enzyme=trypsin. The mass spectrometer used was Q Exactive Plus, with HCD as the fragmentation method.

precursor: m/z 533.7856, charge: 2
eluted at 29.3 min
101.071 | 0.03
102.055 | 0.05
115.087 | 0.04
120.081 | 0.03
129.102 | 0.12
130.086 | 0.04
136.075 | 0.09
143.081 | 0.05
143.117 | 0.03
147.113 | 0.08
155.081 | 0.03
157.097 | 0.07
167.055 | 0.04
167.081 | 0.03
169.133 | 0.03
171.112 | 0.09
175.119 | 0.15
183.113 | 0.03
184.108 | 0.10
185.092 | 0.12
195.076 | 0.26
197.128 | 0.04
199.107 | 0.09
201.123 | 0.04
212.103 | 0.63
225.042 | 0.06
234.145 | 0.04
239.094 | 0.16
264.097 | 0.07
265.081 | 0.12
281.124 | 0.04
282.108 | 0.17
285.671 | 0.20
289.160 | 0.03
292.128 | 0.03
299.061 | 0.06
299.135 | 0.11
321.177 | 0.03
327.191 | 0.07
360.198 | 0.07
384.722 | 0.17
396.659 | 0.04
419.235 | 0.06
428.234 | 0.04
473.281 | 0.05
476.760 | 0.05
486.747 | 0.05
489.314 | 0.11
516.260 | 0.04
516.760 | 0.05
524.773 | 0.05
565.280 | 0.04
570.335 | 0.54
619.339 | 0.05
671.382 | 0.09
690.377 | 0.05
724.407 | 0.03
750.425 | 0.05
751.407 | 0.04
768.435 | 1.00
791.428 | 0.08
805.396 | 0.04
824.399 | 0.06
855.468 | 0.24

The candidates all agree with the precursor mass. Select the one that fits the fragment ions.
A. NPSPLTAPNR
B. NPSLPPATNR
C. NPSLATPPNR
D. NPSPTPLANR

Selected: D, NPSPTPLANR. Matching b and y ions: 10 for A, 9 for B, 9 for C and 14 for D.

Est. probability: 99%
Fragment ions:
157.097: int. PS-CO
167.081: int. PS-H2O
171.112: int. PT-CO
175.119: y1
184.108: a2
185.092: int. PS
195.076: b2-NH3
199.107: int. PT
212.103: b2
281.124: b3-H2O
282.108: b3-NH3
285.671: y5^2
289.160: y2
299.135: b3
327.191: y6-H2O^2
360.198: y3
384.722: y7^2
419.235: y8-H2O^2
428.234: y8^2
473.281: y4
476.760: y9^2
570.335: y5
671.382: y6
750.425: y7-H2O
751.407: y7-NH3
768.435: y7
855.468: y8